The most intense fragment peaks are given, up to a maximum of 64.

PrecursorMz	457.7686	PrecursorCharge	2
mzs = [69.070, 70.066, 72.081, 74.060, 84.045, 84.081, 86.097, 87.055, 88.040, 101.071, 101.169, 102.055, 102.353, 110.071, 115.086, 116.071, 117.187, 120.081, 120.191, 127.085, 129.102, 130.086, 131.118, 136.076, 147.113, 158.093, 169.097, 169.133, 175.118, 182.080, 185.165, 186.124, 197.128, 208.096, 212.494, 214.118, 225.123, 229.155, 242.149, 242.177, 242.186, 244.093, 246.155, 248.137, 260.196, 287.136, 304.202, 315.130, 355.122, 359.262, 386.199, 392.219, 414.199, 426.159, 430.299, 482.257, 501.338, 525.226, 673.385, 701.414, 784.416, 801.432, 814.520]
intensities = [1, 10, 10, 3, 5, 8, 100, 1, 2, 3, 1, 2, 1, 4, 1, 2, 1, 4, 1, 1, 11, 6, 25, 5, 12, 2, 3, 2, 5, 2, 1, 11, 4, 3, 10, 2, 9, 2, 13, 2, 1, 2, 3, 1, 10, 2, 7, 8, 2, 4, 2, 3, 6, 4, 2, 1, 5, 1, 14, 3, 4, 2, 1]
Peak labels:
imm(V)	72.081
imm(Q-NH3)	84.045
imm(K-NH3)	84.081
imm(L/I)	86.097
imm(D)	88.040
imm(Q)	101.071
y1-H2O	129.102
y1-NH3	130.086
y1	147.113
b2-NH3	225.123
b2	242.149
y2-H2O	242.186
internal GDA	244.093
y2	260.196
internal GDAA	315.130
y3	359.262
a4	386.199
y8-H2O++	392.219
b4	414.199
y4	430.299
y5	501.338
y7	673.385
y8-NH3	784.416
Top hit: LQGDAAVLK (prob. 0.99)
Modifications: none; Molecular formula: C40H71N11O13; Precursor error: -0.7 ppm; Intensity explained: 63%; Bonds covered: 6 of 8; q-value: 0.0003

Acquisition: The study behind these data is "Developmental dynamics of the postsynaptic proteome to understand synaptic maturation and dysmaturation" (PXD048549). Species in the dataset: Callithrix jacchus and Mus musculus. Proteolysis was carried out with trypsin. These are HCD spectra acquired on Q Exactive HF-X.